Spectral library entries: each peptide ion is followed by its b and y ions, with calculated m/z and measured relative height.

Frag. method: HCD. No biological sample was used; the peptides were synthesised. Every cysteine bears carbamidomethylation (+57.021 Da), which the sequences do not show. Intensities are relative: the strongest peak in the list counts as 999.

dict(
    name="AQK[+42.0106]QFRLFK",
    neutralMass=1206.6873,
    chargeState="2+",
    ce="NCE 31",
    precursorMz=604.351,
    mz=[147.113, 200.103, 294.181, 370.208, 401.222, 407.265, 457.764, 498.267, 504.803, 531.298, 563.366, 568.832, 645.336, 710.435, 801.437, 838.493, 914.521, 1008.599, 1061.589],
    h=[330, 330, 210, 270, 210, 70, 130, 40, 380, 40, 180, 230, 10, 390, 190, 619, 230, 999, 280],
    ion=["y1", "b2", "y2", "b3", "b6(2+)", "y3", "b7(2+)", "b4", "y7(2+)", "b8(2+)", "y4", "y8(2+)", "b5", "y5", "b6", "y6", "b7", "y7", "b8"]
)

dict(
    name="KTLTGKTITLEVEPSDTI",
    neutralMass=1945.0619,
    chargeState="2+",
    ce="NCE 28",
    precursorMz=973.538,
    mz=[233.150, 348.177, 435.209, 444.282, 501.303, 532.261, 593.856, 629.398, 643.390, 661.304, 707.911, 730.446, 756.438, 760.372, 799.954, 843.530, 857.467, 889.415, 907.991, 944.578, 1002.499, 1057.662, 1103.547, 1186.704, 1285.773, 1414.815],
    h=[50, 10, 20, 20, 10, 999, 30, 70, 50, 110, 110, 20, 30, 20, 20, 100, 170, 30, 120, 50, 20, 120, 10, 120, 190, 569],
    ion=["y2", "y3", "y4", "b4", "b5", "y5", "b11(2+)", "b6", "b12(2+)", "y6", "b13(2+)", "b7", "b14(2+)", "y7", "b15(2+)", "b8", "b16(2+)", "y8", "b17(2+)", "b9", "y9", "b10", "y10", "b11", "b12", "b13"]
)

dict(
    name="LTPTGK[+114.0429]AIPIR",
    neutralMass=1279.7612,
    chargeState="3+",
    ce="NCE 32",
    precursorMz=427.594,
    mz=[175.119, 193.132, 215.139, 288.203, 385.256, 406.261, 434.772, 485.296, 498.340, 533.822, 569.377, 584.346, 783.436, 811.515, 868.536, 969.584],
    h=[170, 90, 210, 50, 999, 20, 20, 40, 160, 230, 290, 10, 20, 50, 280, 230],
    ion=["y1", "y3(2+)", "b2", "y2", "y3", "y6(2+)", "y7(2+)", "y8(2+)", "y4", "y9(2+)", "y5", "y10(2+)", "b7", "y6", "y7", "y8"]
)

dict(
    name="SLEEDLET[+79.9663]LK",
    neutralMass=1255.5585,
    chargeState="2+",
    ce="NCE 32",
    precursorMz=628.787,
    mz=[147.113, 201.123, 260.197, 330.166, 441.211, 570.253, 683.338, 798.365, 927.407, 1056.450],
    h=[360, 999, 210, 180, 170, 240, 260, 420, 280, 569],
    ion=["y1", "b2", "y2", "b3", "y3", "y4", "y5", "y6", "y7", "y8"]
)